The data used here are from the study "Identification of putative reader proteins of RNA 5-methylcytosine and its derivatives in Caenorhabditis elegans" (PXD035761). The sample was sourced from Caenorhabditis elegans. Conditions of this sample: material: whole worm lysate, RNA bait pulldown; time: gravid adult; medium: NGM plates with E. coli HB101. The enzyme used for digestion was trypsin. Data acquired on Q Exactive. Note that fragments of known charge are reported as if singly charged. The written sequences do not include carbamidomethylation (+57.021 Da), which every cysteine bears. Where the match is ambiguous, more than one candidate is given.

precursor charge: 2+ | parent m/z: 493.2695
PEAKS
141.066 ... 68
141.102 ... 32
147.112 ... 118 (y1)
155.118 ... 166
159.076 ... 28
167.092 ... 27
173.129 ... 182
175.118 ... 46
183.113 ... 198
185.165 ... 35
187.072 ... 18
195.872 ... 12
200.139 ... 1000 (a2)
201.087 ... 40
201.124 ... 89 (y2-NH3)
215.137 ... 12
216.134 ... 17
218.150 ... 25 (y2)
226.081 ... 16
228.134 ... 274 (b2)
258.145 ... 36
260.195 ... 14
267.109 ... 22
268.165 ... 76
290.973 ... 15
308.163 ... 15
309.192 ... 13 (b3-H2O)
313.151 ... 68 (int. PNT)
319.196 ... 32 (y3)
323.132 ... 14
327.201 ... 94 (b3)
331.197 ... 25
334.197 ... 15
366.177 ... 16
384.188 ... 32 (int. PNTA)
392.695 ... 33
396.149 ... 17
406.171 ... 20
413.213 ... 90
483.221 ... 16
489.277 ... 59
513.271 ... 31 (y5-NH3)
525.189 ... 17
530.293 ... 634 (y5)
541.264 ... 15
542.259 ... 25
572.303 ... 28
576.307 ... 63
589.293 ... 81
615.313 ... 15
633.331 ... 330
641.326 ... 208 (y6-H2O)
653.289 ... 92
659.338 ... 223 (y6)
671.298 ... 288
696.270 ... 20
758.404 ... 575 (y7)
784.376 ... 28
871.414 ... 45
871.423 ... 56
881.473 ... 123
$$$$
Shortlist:
1) NLVEPNTAK - very high
Chemical formula: C42H72N12O15; Theoretical neutral mass: 984.5240 Da; Precursor mass error: +0.4 ppm; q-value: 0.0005; Source protein: Brix domain-containing protein (lpd-6, O44991); Organism: Caenorhabditis elegans; Order not fixed by the main ion series: N1-L2, P5-N6